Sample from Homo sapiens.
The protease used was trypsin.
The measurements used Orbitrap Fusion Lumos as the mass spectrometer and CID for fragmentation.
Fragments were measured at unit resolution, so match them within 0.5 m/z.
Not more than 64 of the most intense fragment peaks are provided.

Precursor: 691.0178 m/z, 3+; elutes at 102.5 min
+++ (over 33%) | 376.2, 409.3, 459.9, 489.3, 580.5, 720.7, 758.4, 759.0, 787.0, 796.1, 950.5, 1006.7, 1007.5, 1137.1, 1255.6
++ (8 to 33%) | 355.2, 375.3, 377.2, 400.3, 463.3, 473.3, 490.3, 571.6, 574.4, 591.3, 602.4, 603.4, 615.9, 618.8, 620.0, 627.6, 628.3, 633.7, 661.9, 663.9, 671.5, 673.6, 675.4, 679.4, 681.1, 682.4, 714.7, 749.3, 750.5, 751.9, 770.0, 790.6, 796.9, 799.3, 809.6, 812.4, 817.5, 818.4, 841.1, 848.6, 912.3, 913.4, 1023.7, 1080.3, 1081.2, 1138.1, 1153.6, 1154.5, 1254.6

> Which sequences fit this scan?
{"LTDFGFC(+57.02)AQITPEQSK(+229.16)": 0.99}

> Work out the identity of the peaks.
376.2: y1
377.2: y1 M+1
409.3: y5^2
459.9: y6^2
463.3: y2
574.4: y3-NH3
580.5: y8^2
591.3: y3
615.9: y9^2
618.8: b11-H2O^2
720.7: y4
796.1: b14-H2O^2
817.5: y5
848.6: b15^2
912.3: b8
913.4: b8 M+1
1153.6: b10
1154.5: b10 M+1
1254.6: b11

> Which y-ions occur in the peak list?
y1, y2, y3, y4, y5, y6, y8 and y9.

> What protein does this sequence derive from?
Serine/threonine-protein kinase PAK 1 (PAK1, Q13153), residues 405 to 420; the same sequence is also encoded elsewhere (other genes: 2).